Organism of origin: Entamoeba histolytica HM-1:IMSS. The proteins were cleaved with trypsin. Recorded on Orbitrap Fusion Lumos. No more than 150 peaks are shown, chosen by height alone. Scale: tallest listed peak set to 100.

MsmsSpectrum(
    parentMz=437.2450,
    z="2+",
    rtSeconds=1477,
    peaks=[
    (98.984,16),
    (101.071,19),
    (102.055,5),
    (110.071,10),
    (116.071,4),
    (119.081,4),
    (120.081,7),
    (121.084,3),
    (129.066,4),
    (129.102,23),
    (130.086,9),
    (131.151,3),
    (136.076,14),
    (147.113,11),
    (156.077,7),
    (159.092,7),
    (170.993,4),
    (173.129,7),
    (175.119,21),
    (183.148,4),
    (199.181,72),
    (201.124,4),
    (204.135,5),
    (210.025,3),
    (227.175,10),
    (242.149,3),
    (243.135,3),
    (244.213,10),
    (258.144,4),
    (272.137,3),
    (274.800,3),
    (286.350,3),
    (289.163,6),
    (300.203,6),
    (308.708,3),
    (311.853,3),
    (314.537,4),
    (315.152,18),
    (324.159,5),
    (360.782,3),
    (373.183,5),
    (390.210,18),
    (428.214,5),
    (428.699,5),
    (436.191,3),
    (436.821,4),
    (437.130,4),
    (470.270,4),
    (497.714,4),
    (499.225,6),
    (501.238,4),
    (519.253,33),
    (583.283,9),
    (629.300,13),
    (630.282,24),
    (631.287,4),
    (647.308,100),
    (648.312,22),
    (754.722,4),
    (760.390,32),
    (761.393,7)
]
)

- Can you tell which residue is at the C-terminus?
  R, that is, arginine.

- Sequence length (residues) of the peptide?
  Peptide length = 7 residues.

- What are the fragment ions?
    175.119 y1
  289.163 y2
  390.210 y3
  519.253 y4
  647.308 y5
  324.159 y5++
  760.390 y6
  227.175 b2
  272.137 y2-NH3
  373.183 y3-NH3
  501.238 y4-H2O
  629.300 y5-H2O
  630.282 y5-NH3
  315.152 y5-H2O++
  199.181 a2
  242.149 int(LQ)
  101.071 immonium Q
  102.055 immonium E
  631.287 y5-NH3 M+1
  648.312 y5 M+1
  761.393 y6 M+1

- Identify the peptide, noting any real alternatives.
  LLQETNR
Confidence in the match: 0.99

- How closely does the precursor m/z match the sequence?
  Taking 437.2431 as the calculated m/z, the error equals +4.4 ppm.

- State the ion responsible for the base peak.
  m/z 647.308 = y5; the last 5 residues (QETNR), charge 1+.

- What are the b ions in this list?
  b2.